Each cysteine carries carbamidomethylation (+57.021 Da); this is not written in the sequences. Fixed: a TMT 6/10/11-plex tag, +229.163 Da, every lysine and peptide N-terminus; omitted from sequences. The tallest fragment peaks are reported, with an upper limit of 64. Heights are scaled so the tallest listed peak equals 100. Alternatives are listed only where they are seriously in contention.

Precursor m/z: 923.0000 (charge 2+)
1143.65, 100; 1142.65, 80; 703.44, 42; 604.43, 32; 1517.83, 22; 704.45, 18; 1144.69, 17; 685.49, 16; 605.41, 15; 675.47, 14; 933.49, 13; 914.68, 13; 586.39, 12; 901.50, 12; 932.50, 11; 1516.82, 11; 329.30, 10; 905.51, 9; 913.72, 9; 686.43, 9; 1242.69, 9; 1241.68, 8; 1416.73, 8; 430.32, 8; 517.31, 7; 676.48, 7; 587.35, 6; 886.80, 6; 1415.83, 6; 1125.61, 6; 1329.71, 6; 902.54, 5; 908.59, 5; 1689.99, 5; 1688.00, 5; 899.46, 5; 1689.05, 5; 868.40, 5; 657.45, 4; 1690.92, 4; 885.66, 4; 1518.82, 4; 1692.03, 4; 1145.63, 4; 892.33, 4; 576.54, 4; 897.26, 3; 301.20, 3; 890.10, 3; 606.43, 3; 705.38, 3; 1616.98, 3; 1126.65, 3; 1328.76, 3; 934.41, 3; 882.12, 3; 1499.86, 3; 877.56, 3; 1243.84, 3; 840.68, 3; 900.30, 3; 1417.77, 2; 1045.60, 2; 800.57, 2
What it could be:
* VTSSVPLPSGSTSSPGR - near certain, 98%
Modified residues: only the fixed ones
Molecular formula: C75[13C]4H134N21[15N]O28
Bond coverage: 6 of 16
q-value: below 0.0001
Peak identities:
1142.65  y12
703.44  b5
604.43  b4 or y6
704.45  b5 13C
685.49  b5-18
675.47  a5
586.39  b4-18 or y6-18
932.50  y10
1516.82  y16 or b14
329.30  b1 or y3
913.72  b7
686.43  b5-18 13C
1241.68  y13
430.32  b2
517.31  b3
1415.83  y15
1125.61  y12-17
885.66  a7
576.54  a4
301.20  a1
1126.65  y12-17 13C
1328.76  y14
1045.60  y11
800.57  b6

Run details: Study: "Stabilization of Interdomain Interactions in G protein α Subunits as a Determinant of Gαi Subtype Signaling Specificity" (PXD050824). Biological source: Homo sapiens. The proteins underwent trypsin digestion. MS instrument: Orbitrap Fusion | fragmentation: CID. The fragment scans are low resolution (about ±0.5 m/z).